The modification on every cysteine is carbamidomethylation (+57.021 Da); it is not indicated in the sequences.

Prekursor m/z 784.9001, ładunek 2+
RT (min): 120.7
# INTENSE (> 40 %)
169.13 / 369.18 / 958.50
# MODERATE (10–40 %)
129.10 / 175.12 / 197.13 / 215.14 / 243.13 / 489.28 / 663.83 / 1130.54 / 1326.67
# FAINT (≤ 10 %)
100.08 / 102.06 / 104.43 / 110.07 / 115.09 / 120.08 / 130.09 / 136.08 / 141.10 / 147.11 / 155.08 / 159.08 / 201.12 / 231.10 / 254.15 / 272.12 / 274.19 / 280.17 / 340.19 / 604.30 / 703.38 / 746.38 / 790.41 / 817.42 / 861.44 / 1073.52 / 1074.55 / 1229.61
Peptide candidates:
1. IEPVGDPASVDNTVR [0.99]
PTMs: none
Elemental formula: C66H109N19O25
Monoisotopic mass: 1567.7842 Da
Explained intensity: 84%
Protein match: Arylsulfatase (L490_0641, A0ABR4RLQ7)
Location: 444-458
Precursor neutral mass: 1567.786 Da
Order not shown by the fragments: I1-E2, N12-T13
Peak annotations:
* 102.06 = imm E
* 159.08 = int. AS
* 169.13 = int. PV-CO
* 175.12 = y1
* 197.13 = int. PV
* 201.12 = int. TV
* 215.14 = a2
* 243.13 = b2
* 254.15 = int. PVG
* 272.12 = int. VGD
* 274.19 = y2
* 340.19 = b3
* 369.18 = int. PVGD
* 489.28 = y4
* 604.30 = y5
* 663.83 = y13++
* 703.38 = y6
* 790.41 = y7
* 861.44 = y8
* 958.50 = y9
* 1073.52 = y10
* 1130.54 = y11
* 1229.61 = y12
* 1326.67 = y13

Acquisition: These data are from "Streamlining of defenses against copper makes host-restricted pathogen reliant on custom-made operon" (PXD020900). The sample originates from Bordetella bronchiseptica. Experimental condition: material: cells; medium: Stainer-Scholte medium. The peptides result from digestion with trypsin. The mass spectrometer used for acquisition was Q Exactive.